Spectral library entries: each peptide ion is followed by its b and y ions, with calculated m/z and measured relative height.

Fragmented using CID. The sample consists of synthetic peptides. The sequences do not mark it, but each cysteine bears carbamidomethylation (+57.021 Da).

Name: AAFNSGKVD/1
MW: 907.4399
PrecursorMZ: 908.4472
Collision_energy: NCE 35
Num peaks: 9
404.193 30 b4
491.225 50 b5
505.262 50 y5
548.246 30 b6
619.305 70 y6
676.341 160 b7
766.373 110 y7
775.410 999 b8
837.410 40 y8

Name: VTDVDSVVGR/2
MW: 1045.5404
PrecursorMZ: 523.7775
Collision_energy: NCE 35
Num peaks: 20
175.119 138 y1
201.123 261 b2
232.140 215 y2
316.150 246 b3
316.672 61 y6^2
331.209 323 y3
415.219 323 b4
423.719 46 y8^2
430.277 138 y4
474.243 215 y9^2
517.309 384 y5
530.246 31 b5
617.278 61 b6
632.336 891 y6
716.346 138 b7
731.405 246 y7
815.415 123 b8
846.432 999 y8
872.436 31 b9
947.479 108 y9

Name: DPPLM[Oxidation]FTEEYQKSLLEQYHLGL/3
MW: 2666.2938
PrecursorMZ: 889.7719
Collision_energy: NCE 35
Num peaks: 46
301.668 22 y5^2
302.207 33 y3
310.140 33 b3
365.698 22 y6^2
423.224 77 b4
430.219 44 y7^2
439.266 77 y4
486.761 44 y8^2
543.303 77 y9^2
570.259 99 b5
586.819 44 y10^2
602.330 110 y5
650.867 99 y11^2
714.896 121 y12^2
717.328 143 b6
730.388 219 y6
748.342 154 b12^2
791.858 198 b13^2
796.428 384 y13^2
818.375 121 b7
848.400 176 b14^2
859.431 351 y7
860.949 263 y14^2
904.942 121 b15^2
925.470 132 y15^2
947.418 77 b8
969.464 99 b16^2
972.515 373 y8
975.994 176 y16^2
1033.493 263 b17^2
1049.528 329 y17^2
1076.460 143 b9
1085.599 121 y9
1115.025 132 b18^2
1123.046 230 y18^2
1172.631 132 y10
1179.588 154 y19^2
1183.554 154 b19^2
1228.114 999 y20^2
1239.524 55 b10
1268.607 88 b21^2
1276.641 110 y21^2
1300.726 66 y11
1367.582 77 b11
1428.785 22 y12
1495.677 11 b12

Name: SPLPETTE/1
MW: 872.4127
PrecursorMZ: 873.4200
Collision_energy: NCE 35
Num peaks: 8
298.176 10 b3
350.156 30 y3
524.271 60 b5
576.251 999 y5
625.319 90 b6
689.335 180 y6
726.367 250 b7
786.388 30 y7

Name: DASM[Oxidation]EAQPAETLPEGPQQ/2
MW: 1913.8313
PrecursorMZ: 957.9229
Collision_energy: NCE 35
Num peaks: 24
372.188 30 y3
421.139 10 b4
429.209 70 y4
550.181 60 b5
558.252 10 y5
621.218 100 b6
655.305 999 y6
749.277 559 b7
768.389 160 y7
869.436 160 y8
917.367 130 b9
998.479 100 y9
1046.410 140 b10
1069.516 40 y10
1147.457 130 b11
1166.569 949 y11
1260.541 629 b12
1294.627 110 y12
1357.594 10 b13
1365.664 30 y13
1486.637 50 b14
1494.707 10 y14
1543.658 20 b15
1768.769 20 b17

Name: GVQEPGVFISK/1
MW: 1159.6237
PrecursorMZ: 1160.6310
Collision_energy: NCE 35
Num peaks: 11
494.297 190 y4
511.251 10 b5
593.366 30 y5
650.387 30 y6
667.341 90 b7
747.440 999 y7
814.409 140 b8
876.483 80 y8
927.493 220 b9
1004.541 30 y9
1014.525 90 b10